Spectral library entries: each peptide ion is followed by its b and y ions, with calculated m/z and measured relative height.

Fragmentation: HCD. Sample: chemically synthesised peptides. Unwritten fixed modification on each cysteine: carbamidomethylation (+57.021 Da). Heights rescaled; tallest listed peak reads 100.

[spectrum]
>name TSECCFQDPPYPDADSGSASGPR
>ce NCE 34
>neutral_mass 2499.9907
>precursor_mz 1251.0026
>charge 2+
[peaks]
175.119 ... 3 (y1)
189.087 ... 3 (b2)
329.193 ... 5 (y3)
416.225 ... 6 (y4)
478.160 ... 6 (b4)
631.316 ... 5 (y7)
718.348 ... 33 (y8)
737.334 ... 23 (y15^2)
833.375 ... 4 (y9)
904.412 ... 25 (y10)
913.318 ... 3 (b7)
1019.439 ... 4 (y11)
1028.345 ... 3 (b8)
1116.492 ... 65 (y12)
1279.555 ... 8 (y13)
1376.608 ... 19 (y14)
1473.661 ... 100 (y15)
1588.687 ... 3 (y16)

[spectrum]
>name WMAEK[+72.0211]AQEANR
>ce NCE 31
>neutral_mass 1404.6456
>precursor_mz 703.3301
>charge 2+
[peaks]
175.119 ... 17 (y1)
289.162 ... 7 (y2)
309.154 ... 2 (y5^2)
318.127 ... 26 (b2)
360.199 ... 15 (y3)
389.164 ... 15 (b3)
395.184 ... 1 (b6^2)
444.730 ... 5 (y7^2)
489.242 ... 22 (y4)
509.252 ... 4 (y8^2)
518.207 ... 4 (b4)
544.770 ... 3 (y9^2)
559.253 ... 1 (b9^2)
610.290 ... 1 (y10^2)
617.300 ... 22 (y5)
688.337 ... 39 (y6)
718.323 ... 1 (b5)
888.453 ... 39 (y7)
917.419 ... 1 (b7)
1017.496 ... 31 (y8)
1046.461 ... 1 (b8)
1088.533 ... 100 (y9)
1219.574 ... 25 (y10)

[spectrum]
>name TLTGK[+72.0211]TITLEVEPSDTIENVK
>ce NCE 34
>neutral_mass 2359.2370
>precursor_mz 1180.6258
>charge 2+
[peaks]
147.113 ... 9 (y1)
215.139 ... 44 (b2)
246.181 ... 8 (y2)
316.187 ... 15 (b3)
360.224 ... 26 (y3)
489.267 ... 28 (y4)
573.324 ... 13 (b5)
602.351 ... 14 (y5)
674.372 ... 14 (b6)
703.398 ... 23 (y6)
818.425 ... 11 (y7)
1002.510 ... 100 (y9)
1131.553 ... 30 (y10)
1230.621 ... 18 (y11)
1359.664 ... 22 (y12)
1472.748 ... 11 (y13)
1573.796 ... 19 (y14)

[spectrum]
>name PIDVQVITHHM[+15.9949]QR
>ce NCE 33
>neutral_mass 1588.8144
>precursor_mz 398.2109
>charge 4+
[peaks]
175.119 ... 11 (y1)
211.144 ... 19 (b2)
294.140 ... 10 (y4^2)
303.178 ... 8 (y2)
313.492 ... 1 (y7^3)
326.171 ... 100 (b3)
362.669 ... 31 (y5^2)
413.193 ... 28 (y6^2)
425.239 ... 35 (b4)
450.213 ... 12 (y3)
469.735 ... 14 (y7^2)
519.269 ... 5 (y8^2)
553.298 ... 12 (b5)
587.272 ... 43 (y4)
652.366 ... 2 (b6)
724.331 ... 9 (y5)
825.378 ... 8 (y6)
938.463 ... 1 (y7)

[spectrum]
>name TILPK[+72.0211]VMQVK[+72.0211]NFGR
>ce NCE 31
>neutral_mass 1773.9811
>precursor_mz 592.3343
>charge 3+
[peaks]
175.119 ... 30 (y1)
215.139 ... 100 (b2)
232.140 ... 26 (y2)
313.200 ... 6 (b5^2)
493.252 ... 47 (y4)
693.368 ... 29 (y5)
724.390 ... 56 (y11^2)
724.460 ... 38 (b6)
792.436 ... 25 (y6)
920.495 ... 15 (y7)
1051.535 ... 23 (y8)
1082.628 ... 13 (b9)

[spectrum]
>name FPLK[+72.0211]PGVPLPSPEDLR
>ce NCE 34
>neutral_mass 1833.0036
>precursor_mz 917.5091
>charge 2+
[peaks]
175.119 ... 18 (y1)
245.128 ... 21 (b2)
288.203 ... 35 (y2)
358.213 ... 11 (b3)
403.230 ... 3 (y3)
558.329 ... 24 (b4)
629.325 ... 2 (y5)
811.471 ... 3 (b7)
813.410 ... 13 (y7)
1023.547 ... 50 (y9)
1122.615 ... 3 (y10)
1179.637 ... 8 (y11)
1276.690 ... 100 (y12)
1476.806 ... 5 (y13)
1589.890 ... 3 (y14)

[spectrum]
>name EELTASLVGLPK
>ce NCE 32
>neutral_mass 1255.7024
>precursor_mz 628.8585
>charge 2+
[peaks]
147.113 ... 46 (y1)
244.166 ... 100 (y2)
259.092 ... 81 (b2)
313.715 ... 2 (y6^2)
357.250 ... 26 (y3)
372.177 ... 10 (b3)
414.271 ... 45 (y4)
443.274 ... 3 (y9^2)
473.224 ... 12 (b4)
513.340 ... 21 (y5)
626.424 ... 10 (y6)
713.456 ... 46 (y7)
784.493 ... 65 (y8)
885.540 ... 42 (y9)
998.624 ... 31 (y10)
1013.551 ... 1 (b10)

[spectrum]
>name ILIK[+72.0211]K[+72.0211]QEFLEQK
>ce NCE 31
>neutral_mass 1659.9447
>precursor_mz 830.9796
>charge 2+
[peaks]
147.113 ... 72 (y1)
227.175 ... 100 (b2)
275.171 ... 35 (y2)
540.376 ... 11 (b4)
561.295 ... 5 (y8^2)
661.354 ... 9 (y9^2)
664.366 ... 30 (y5)
717.896 ... 15 (y10^2)
793.409 ... 20 (y6)
921.468 ... 24 (y7)
997.593 ... 12 (b7)
1121.584 ... 62 (y8)
1144.661 ... 7 (b8)
1321.700 ... 43 (y9)
1434.784 ... 13 (y10)

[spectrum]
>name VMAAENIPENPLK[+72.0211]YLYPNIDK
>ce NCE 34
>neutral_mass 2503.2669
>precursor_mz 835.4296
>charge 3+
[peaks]
147.113 ... 11 (y1)
231.116 ... 14 (b2)
262.140 ... 19 (y2)
302.153 ... 12 (b3)
373.190 ... 2 (b4)
375.224 ... 8 (y3)
489.267 ... 7 (y4)
502.233 ... 3 (b5)
586.320 ... 100 (y5)
613.327 ... 2 (y9^2)
616.276 ... 13 (b6)
718.395 ... 4 (y11^2)
729.360 ... 34 (b7)
749.383 ... 53 (y6)
862.467 ... 18 (y7)
955.455 ... 2 (b9)
1025.530 ... 45 (y8)
1069.498 ... 12 (b10)
1225.646 ... 22 (y9)
1279.635 ... 5 (b12)
1338.730 ... 4 (y10)
1435.783 ... 9 (y11)
1549.826 ... 2 (y12)

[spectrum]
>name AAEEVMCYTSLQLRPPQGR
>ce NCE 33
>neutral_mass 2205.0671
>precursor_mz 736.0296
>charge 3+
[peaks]
143.081 ... 16 (b2)
175.119 ... 7 (y1)
232.140 ... 1 (y2)
272.124 ... 9 (b3)
355.706 ... 1 (y6^2)
360.199 ... 1 (y3)
401.167 ... 14 (b4)
412.248 ... 1 (y7^2)
457.252 ... 1 (y4)
476.278 ... 2 (y8^2)
500.235 ... 4 (b5)
532.820 ... 2 (y9^2)
554.305 ... 16 (y5)
576.336 ... 7 (y10^2)
626.860 ... 15 (y11^2)
631.276 ... 1 (b6)
708.391 ... 26 (y12^2)
710.406 ... 1 (y6)
788.407 ... 57 (y13^2)
853.927 ... 100 (y14^2)
903.461 ... 41 (y15^2)
967.982 ... 23 (y16^2)
1032.504 ... 11 (y17^2)
1068.022 ... 1 (y18^2)

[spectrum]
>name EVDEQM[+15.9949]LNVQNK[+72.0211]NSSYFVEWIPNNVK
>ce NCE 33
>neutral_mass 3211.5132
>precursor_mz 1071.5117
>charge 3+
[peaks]
147.113 ... 5 (y1)
229.118 ... 4 (b2)
246.181 ... 2 (y2)
344.145 ... 2 (b3)
360.224 ... 4 (y3)
473.188 ... 1 (b4)
474.267 ... 3 (y4)
571.320 ... 100 (y5)
601.246 ... 2 (b5)
684.404 ... 16 (y6)
748.282 ... 5 (b6)
861.366 ... 4 (b7)
870.483 ... 10 (y7)
975.409 ... 3 (b8)
999.526 ... 14 (y8)
1074.477 ... 7 (b9)
1098.594 ... 8 (y9)
1202.536 ... 2 (b10)
1245.663 ... 8 (y10)
1316.579 ... 2 (b11)
1408.726 ... 3 (y11)
1495.758 ... 1 (y12)
1582.790 ... 2 (y13)
1696.833 ... 1 (y14)

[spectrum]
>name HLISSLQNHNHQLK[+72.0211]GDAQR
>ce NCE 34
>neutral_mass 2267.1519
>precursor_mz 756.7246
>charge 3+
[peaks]
175.119 ... 27 (y1)
251.150 ... 100 (b2)
364.234 ... 14 (b3)
374.215 ... 45 (y3)
489.242 ... 4 (y4)
546.263 ... 22 (y5)
562.794 ... 6 (y9^2)
641.326 ... 4 (b11^2)
688.345 ... 14 (y11^2)
705.355 ... 4 (b12^2)
745.366 ... 10 (y12^2)
746.379 ... 17 (y6)
779.441 ... 4 (b7)
859.463 ... 27 (y7)
909.454 ... 13 (y15^2)
947.980 ... 5 (b16^2)
952.970 ... 42 (y16^2)
987.522 ... 28 (y8)
1009.512 ... 66 (y17^2)
1066.054 ... 20 (y18^2)
1124.581 ... 28 (y9)
1144.586 ... 3 (b10)
1238.624 ... 20 (y10)
1375.682 ... 9 (y11)
1489.725 ... 6 (y12)